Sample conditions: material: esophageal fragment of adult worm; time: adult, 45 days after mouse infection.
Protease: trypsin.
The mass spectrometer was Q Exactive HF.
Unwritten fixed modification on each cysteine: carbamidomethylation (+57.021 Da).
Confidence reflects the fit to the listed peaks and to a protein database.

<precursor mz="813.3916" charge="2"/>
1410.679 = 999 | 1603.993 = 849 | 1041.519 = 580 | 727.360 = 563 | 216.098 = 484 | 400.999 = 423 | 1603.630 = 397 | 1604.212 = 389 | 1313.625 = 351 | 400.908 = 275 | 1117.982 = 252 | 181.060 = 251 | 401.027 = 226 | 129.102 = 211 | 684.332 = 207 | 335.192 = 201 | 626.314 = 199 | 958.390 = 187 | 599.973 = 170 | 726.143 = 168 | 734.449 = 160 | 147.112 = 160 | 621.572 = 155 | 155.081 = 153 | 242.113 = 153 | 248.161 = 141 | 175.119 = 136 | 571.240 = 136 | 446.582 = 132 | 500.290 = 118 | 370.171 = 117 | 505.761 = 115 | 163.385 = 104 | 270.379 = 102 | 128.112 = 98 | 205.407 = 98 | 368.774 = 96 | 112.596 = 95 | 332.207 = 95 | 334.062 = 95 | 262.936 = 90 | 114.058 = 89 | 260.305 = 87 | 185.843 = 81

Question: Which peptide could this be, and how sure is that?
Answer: SQPGSQSNLTYQSTK (prob. 0.99)

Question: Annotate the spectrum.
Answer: 129.10 = y1-18, 147.11 = y1, 216.10 = b2, 242.11 = int(PGS), 248.16 = y2, 335.19 = y3, 370.17 = b4, 626.31 = y5, 727.36 = y6, 1041.52 = y9, 1313.63 = y12, 1410.68 = y13

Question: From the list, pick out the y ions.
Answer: y1, y2, y3, y5, y6, y9, y12 and y13.

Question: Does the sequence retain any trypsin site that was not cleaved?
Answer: No site was missed.

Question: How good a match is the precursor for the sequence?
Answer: We calculate m/z 813.3919, so the error is -0.4 ppm.

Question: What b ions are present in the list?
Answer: b2 and b4.